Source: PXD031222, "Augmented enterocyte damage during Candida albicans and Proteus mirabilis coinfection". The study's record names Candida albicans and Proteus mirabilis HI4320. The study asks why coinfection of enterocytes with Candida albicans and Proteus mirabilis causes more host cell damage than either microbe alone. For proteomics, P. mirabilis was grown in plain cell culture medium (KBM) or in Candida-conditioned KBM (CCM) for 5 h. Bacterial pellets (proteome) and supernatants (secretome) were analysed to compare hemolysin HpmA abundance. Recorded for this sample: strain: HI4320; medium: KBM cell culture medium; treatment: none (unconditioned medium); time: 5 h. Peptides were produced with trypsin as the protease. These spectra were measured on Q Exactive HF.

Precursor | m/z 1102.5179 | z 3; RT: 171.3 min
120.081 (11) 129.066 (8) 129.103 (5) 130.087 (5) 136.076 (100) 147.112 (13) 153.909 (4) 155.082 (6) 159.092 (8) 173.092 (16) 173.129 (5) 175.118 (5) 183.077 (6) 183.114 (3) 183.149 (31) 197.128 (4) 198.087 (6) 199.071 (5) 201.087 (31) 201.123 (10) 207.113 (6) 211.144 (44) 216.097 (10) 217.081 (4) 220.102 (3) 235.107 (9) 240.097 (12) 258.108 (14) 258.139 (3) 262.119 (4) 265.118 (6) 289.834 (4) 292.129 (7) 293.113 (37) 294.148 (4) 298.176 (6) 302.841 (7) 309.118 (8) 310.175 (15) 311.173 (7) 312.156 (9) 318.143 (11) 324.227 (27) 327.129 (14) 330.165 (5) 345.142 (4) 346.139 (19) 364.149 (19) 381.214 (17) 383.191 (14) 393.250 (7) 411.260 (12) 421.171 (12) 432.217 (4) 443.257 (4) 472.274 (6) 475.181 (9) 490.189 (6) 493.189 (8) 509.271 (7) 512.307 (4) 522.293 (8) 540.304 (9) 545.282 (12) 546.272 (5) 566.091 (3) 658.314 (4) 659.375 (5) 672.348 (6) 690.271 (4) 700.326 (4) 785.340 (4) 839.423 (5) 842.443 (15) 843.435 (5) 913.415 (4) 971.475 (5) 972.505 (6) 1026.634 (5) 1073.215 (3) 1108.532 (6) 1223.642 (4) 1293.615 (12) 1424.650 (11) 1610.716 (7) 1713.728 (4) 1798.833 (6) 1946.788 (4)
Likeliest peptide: EAYEQSLPLLSEFSTWMGQHEGLYQAYK
Probability correct: 0.99
Alternatives: n/a
Modified residues: none
Theoretical neutral mass: 3304.5387 Da
Bonds covered: 15 of 27
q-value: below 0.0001
Protein: oligopeptidase A (prlC, B4F015)
Residues the ladder does not order: E1-A2, Q5-F13, S14-T15, G18-Q19, G22-L23
Assigned peaks: Imm-F = 120.081, y(1)-H2O = 129.103, y(1)-NH3 = 130.087, Imm-Y = 136.076, y(1) = 147.112, Imm-W = 159.092, a(2) = 173.092, internal SL-CO = 173.129, b(2)-H2O = 183.077, internal SL-H2O = 183.114, internal LP-CO = 183.149, internal QS-H2O = 198.087, internal SE-H2O = 199.071, b(2) = 201.087, internal SL = 201.123, internal AY-CO = 207.113, internal LP = 211.144, internal QS = 216.097, internal SE = 217.081, internal AY = 235.107, internal EQ-H2O = 240.097, internal EQ = 258.108, internal YE-CO = 265.118, internal YQ = 292.129, internal YE = 293.113, internal SLP = 298.176, y(2) = 310.175, internal LSE-H2O = 312.156, internal LPL = 324.227, internal EQS-H2O = 327.129, internal LSE = 330.165, internal EQS = 345.142, b(3)-H2O = 346.139, b(3) = 364.149, y(3) = 381.214, internal SLPL = 411.260, internal YEQ = 421.171, b(4)-H2O = 475.181, b(4) = 493.189, y(4) = 509.271, internal PLLSE = 540.304, y(9)-NH3^2+ = 546.272, y(5) = 672.348, b(6)-H2O = 690.271, y(7) = 842.443, y(8) = 971.475, y(9) = 1108.532, y(11) = 1293.615, y(12) = 1424.650, y(13) = 1610.716, y(15) = 1798.833